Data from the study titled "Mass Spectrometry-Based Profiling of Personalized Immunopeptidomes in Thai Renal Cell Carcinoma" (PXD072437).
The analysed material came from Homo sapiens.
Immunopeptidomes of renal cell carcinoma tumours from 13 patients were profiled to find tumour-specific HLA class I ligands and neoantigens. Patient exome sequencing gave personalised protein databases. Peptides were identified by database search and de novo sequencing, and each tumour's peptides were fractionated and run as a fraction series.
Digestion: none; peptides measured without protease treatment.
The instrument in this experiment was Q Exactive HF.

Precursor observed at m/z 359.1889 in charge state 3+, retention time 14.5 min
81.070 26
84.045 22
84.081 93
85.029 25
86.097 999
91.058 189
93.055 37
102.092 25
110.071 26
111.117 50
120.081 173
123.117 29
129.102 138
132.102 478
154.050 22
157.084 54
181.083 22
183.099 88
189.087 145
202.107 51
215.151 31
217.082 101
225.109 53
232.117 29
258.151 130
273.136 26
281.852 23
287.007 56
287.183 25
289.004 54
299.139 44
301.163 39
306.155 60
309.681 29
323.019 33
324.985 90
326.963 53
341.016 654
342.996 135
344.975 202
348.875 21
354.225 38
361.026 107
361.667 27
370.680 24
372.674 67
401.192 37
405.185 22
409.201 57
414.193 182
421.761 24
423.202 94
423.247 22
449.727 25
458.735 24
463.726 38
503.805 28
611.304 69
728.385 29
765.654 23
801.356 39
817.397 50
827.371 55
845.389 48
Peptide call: SESHRFTVL
Confidence: strong, 95%
Mods: none
Theoretical neutral mass: 1074.5458 Da
Explained intensity: 47%
Backbone bonds with an ion: 6 of 8
Protein match: Phosphatidylinositol-3,5-bisphosphate 3-phosphatase MTMR6 (MTMR6, Q9Y217)
Location: 475-483
Species: Homo sapiens
Observed mass: 1074.545 Da
Stretches of unproven order: S1-E2, H4-R5
Peak assignments:
84.05 → Imm-E-H2O
86.10 → Imm-L/I
110.07 → Imm-H
120.08 → Imm-F
132.10 → y1
189.09 → a2
217.08 → b2
258.15 → y6+++
299.14 → b5++
309.68 → y5-NH3++
372.67 → b6++
414.19 → b7-H2O++
423.20 → b7++
463.73 → b8-H2O++
817.40 → a7
827.37 → b7-H2O
845.39 → b7